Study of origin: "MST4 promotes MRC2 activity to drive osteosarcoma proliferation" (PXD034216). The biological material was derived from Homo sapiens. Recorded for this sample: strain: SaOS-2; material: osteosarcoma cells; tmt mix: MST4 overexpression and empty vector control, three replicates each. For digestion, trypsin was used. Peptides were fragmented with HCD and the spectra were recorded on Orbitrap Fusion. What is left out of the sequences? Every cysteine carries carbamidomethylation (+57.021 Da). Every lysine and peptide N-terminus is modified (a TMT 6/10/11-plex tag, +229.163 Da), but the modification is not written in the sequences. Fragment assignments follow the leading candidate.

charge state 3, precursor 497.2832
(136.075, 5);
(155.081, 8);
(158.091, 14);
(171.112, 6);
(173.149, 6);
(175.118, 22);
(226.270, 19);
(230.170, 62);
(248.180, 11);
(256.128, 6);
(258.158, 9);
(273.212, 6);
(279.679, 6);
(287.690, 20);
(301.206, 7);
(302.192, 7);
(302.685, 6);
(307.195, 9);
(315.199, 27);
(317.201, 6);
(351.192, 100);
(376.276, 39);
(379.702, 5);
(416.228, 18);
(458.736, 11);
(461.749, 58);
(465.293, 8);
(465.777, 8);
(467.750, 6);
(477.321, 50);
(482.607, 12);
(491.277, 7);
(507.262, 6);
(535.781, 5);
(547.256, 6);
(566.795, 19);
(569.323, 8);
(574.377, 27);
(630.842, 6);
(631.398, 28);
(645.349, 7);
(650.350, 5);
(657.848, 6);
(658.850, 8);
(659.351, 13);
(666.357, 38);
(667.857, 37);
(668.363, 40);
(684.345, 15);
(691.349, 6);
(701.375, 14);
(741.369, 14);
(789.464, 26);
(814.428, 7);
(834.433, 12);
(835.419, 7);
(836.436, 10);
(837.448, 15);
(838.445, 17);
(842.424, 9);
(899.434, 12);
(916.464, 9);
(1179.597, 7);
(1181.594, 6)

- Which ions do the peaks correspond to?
  y1 +K (376.276), y2 +T (477.321), y3 +P (574.377), y3(2+) (287.690), y4 +G (631.398), y6 +GT (789.464), b2(2+) +ER (258.158), b4 +AD (701.375), b4(2+) (351.192), b5(2+) +G (379.702), b7 +TG (916.464), b7(2+) (458.736), b8(2+) +P (507.262), y4-H2O(2+) (307.195), b3-NH3 (569.323), b4-NH3 (684.345), b5-NH3 (741.369), b6-NH3 (842.424), b7-NH3 (899.434), prec-H2O(3+) (491.277), int GP (155.081), int TGP (256.128), tag ion (230.170)

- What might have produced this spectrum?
  1) ERADGTGPTK: high, 99%